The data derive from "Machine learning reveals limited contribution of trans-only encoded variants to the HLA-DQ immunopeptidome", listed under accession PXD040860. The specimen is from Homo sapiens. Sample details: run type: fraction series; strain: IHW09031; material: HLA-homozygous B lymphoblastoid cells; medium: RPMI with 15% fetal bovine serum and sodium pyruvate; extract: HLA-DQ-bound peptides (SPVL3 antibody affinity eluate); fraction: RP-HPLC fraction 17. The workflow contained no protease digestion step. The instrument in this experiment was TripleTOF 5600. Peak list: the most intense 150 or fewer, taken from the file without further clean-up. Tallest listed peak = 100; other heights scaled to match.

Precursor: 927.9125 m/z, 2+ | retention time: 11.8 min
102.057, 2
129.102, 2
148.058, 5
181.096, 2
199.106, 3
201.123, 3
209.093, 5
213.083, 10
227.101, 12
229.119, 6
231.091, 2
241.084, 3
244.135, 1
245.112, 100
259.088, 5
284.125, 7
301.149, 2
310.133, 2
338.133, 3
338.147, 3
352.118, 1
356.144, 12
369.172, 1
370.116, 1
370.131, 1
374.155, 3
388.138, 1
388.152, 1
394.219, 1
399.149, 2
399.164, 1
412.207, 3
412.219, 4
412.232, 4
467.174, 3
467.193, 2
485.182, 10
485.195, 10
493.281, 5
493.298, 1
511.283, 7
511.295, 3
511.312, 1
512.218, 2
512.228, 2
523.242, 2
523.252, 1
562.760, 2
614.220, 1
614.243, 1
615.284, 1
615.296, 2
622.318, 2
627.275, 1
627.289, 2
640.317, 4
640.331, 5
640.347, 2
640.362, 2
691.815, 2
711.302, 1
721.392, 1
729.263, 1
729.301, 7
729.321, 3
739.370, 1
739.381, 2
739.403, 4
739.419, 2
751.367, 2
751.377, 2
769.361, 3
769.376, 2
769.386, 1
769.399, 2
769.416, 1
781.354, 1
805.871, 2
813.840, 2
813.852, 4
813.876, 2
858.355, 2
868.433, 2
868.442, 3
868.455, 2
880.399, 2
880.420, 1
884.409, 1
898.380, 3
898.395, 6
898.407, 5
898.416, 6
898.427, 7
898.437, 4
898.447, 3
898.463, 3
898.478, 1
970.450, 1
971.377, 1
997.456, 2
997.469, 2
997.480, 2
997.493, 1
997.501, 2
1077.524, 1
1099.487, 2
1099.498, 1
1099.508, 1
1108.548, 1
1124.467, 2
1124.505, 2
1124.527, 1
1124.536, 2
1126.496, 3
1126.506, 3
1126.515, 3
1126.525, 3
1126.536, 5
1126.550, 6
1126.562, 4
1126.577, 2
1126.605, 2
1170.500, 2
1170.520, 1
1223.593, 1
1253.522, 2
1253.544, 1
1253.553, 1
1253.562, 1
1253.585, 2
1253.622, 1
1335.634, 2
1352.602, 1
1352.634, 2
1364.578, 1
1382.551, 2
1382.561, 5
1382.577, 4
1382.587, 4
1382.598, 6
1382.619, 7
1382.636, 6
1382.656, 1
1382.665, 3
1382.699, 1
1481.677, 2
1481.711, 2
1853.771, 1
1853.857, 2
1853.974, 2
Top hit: IDPDAKVEEEPEEEPE
Probability correct: 99%
Modified residues: none | Molecular formula: C78H119N17O35 | Calculated monoisotopic mass: 1853.8054 Da | Precursor mass error: +2.7 ppm | Taxon: Homo sapiens | Precursor neutral mass: 1853.810 Da | Order taken from the database: I1-D2, P3-A5
Explained peaks: 148.058 -> y(1) | 245.112 -> y(2) | 374.155 -> y(3) | 729.301 -> y(6) | 858.355 -> y(7) | 813.852 -> y(14)(2+) | 229.119 -> b(2) | 512.228 -> b(5) | 640.331 -> b(6) | 739.403 -> b(7) | 868.442 -> b(8) | 997.480 -> b(9) | 1126.525 -> b(10) | 1223.593 -> b(11) | 1352.634 -> b(12) | 1481.677 -> b(13) | 805.871 -> b(14)(2+) | 227.101 -> y(2)-H2O | 356.144 -> y(3)-H2O | 485.182 -> y(4)-H2O | 614.220 -> y(5)-H2O | 711.302 -> y(6)-H2O | 622.318 -> b(6)-H2O | 721.392 -> b(7)-H2O | 1108.548 -> b(10)-H2O | 1335.634 -> b(12)-NH3 | 201.123 -> a(2) | 213.083 -> DP internal | 241.084 -> EE-H2O internal | 259.088 -> EE internal | 284.125 -> PDA internal | 370.131 -> EEE-H2O internal | 388.138 -> EEE internal | 399.149 -> DPDA internal | 412.219 -> PDAK internal | 511.283 -> PDAKV internal | 102.057 -> imm. E